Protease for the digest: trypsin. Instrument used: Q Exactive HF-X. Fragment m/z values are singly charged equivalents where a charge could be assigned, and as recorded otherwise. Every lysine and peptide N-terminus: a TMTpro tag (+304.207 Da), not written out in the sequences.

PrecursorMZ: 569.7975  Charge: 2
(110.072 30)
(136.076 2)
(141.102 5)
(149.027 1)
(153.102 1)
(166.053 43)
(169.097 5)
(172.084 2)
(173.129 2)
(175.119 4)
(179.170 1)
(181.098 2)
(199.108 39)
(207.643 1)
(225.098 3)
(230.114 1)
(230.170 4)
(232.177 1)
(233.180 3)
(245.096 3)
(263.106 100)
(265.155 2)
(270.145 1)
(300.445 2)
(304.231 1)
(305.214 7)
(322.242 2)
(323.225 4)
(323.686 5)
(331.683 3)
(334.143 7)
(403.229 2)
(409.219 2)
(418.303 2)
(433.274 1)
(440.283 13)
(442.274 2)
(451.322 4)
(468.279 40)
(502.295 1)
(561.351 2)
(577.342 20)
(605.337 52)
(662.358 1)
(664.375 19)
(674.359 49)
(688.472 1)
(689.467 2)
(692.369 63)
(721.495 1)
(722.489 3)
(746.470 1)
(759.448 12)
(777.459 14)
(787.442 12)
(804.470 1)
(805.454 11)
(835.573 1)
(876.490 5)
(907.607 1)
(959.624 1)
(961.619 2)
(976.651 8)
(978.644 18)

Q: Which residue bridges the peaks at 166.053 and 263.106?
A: Subtraction gives 97.053, which matches the residue mass of proline (P) (97.053).

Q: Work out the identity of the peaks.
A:
* 110.072 = immonium H
* 136.076 = immonium Y
* 141.102 = AP-CO internal
* 166.053 = y1+
* 169.097 = AP internal
* 199.108 = y2-CH4SO+
* 225.098 = HS internal
* 245.096 = y2-H2O+
* 263.106 = y2+
* 270.145 = y3-CH4SO+
* 305.214 = tag ion
* 334.143 = y3+
* 403.229 = b4++
* 409.219 = HSLA internal
* 440.283 = a1+
* 468.279 = b1+
* 577.342 = a2+
* 605.337 = b2+
* 664.375 = a3+
* 674.359 = b3-H2O+
* 692.369 = b3+
* 777.459 = a4+
* 787.442 = b4-H2O+
* 805.454 = b4+
* 876.490 = b5+

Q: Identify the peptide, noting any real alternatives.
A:
1. YHSLAPM[Oxidation] - very strong